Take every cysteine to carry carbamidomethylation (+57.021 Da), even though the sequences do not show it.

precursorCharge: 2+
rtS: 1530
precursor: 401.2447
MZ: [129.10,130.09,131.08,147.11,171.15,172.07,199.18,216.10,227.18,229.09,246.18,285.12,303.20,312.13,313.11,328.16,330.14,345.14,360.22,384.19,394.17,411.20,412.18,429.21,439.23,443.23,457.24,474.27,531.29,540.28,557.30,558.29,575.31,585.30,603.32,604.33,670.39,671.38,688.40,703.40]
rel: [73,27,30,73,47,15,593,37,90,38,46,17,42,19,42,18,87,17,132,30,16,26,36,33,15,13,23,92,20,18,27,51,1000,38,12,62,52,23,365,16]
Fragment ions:
m/z 147.11: y1
m/z 246.18: y2
m/z 303.20: y3
m/z 360.22: y4
m/z 474.27: y5
m/z 575.31: y6
m/z 688.40: y7
m/z 227.18: b2
m/z 129.10: y1-H2O
m/z 130.09: y1-NH3
m/z 457.24: y5-NH3
m/z 557.30: y6-H2O
m/z 558.29: y6-NH3
m/z 670.39: y7-H2O
m/z 199.18: a2
m/z 172.07: int(NG)
m/z 216.10: int(TN)
m/z 229.09: int(NGG)
m/z 328.16: int(NGGV)
m/z 330.14: int(TNGG)
Candidate: IITNGGVK
Match confidence: confident, 99%
Modified residues: none | Formula: C35H64N10O11 | Error: -0.9 ppm | Explained intensity: 84% | Observed mass: 800.475 Da | Stretches of unproven order: none

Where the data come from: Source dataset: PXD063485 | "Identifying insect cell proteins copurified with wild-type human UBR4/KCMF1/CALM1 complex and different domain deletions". Sample species: Trichoplusia ni. Sample details: strain: High Five cells; material: purified recombinant human UBR4/KCMF1/CALM1 complex with copurified insect proteins; extract: HisTrap affinity and size-exclusion purification. Protease used: trypsin. Instrument: Orbitrap Exploris 480, HCD.